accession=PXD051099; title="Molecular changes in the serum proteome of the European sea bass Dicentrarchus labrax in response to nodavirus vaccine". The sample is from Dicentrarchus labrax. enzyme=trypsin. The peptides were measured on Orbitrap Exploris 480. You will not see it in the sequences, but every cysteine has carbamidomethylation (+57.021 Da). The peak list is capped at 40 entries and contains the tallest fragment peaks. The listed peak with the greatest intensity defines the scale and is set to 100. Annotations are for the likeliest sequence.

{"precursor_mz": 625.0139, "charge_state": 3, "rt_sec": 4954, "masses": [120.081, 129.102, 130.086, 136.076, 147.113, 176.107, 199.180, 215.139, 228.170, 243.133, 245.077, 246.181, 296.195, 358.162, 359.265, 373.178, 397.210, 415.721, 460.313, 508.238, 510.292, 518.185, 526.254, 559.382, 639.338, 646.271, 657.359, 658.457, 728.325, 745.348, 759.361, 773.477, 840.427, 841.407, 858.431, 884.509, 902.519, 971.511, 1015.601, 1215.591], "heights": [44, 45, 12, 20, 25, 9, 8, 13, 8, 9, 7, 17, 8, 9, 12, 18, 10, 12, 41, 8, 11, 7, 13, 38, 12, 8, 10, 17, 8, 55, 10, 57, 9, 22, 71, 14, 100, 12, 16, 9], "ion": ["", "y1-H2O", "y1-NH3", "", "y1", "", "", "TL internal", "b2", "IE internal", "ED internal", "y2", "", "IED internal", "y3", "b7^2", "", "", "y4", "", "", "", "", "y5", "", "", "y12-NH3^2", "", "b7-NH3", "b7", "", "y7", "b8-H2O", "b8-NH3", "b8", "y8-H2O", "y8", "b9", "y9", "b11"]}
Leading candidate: VKNSNSDLIEDVVTLVK, confident
Molecular formula: C81H141N21O29 | Mass error: -0.3 ppm | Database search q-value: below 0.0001 | Species: Dicentrarchus labrax | Neutral mass: 1872.020 Da